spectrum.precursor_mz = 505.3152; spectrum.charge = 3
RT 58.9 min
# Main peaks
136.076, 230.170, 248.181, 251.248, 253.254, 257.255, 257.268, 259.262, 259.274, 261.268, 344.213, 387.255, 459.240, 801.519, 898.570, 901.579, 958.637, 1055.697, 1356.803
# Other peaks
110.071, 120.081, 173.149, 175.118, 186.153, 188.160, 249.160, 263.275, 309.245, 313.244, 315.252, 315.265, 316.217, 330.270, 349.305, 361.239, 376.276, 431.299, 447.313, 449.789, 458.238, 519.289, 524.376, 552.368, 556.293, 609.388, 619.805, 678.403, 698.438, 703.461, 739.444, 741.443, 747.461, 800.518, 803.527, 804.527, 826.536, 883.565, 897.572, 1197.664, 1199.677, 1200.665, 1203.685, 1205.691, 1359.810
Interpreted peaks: 230.17: whole tag, 316.22: a1, 344.21: b1, 376.28: y1, 431.30: y4 2+, 447.31: y2, 459.24: b2, 556.29: b3, 958.64: y5, 1055.70: y6
Match: (tmt)-NDPPK(tmt)GAK(tmt) (confidence 0.99)
Monoisotopic mass: 1512.9233 Da
Precursor error: +0.3 ppm
Explained intensity: 22%
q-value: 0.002
Source protein: Elongation factor 1-alpha (EF1-alpha, Q6BD10)

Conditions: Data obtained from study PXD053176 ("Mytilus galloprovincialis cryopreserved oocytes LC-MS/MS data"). Sample origin: Mytilus galloprovincialis. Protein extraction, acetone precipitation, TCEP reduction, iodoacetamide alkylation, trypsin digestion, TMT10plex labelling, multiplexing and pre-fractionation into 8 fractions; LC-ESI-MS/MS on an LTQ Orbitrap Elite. Sample conditions: material: oocytes; multiplexed conditions: seawater control, DMSO 1.5 M, ethylene glycol 1.5 M, each cryoprotectant with flash freezing or monitored slow freezing; fraction: 5. Proteins were cut into peptides with trypsin. Spectrometer: LTQ Orbitrap Elite.